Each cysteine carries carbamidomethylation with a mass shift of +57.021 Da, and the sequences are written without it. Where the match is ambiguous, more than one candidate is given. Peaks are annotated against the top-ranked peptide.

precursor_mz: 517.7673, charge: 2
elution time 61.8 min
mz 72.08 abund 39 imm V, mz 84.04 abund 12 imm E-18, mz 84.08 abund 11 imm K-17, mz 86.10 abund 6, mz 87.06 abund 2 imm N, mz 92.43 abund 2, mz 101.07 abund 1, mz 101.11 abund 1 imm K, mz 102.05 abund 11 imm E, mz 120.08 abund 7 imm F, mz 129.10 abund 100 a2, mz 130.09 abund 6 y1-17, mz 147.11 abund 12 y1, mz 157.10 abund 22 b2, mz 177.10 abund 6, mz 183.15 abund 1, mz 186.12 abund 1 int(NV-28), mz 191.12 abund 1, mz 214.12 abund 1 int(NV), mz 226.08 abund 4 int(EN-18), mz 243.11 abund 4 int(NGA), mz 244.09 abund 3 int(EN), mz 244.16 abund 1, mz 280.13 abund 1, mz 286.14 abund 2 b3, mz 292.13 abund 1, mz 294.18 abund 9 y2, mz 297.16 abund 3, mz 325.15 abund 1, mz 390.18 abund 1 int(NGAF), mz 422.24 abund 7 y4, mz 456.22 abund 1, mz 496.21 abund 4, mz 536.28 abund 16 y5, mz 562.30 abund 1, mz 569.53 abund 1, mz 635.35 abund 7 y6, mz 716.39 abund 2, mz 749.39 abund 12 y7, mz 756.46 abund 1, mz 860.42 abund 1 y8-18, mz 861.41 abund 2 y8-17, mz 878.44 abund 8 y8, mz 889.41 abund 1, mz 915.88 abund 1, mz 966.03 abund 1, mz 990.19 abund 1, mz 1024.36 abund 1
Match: GVENVNGAFK 0.99
Molecular formula: C45H71N13O15
Monoisotopic mass: 1033.5193 Da
Mass error: +0.8 ppm
Share of listed intensity explained: 88%
Cleavages seen: 7 of 9
Precursor neutral mass: 1033.520 Da

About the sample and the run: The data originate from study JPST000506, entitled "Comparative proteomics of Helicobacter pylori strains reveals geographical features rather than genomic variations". The sample: organism: Helicobacter pylori. Enzymatic digestion was performed using trypsin.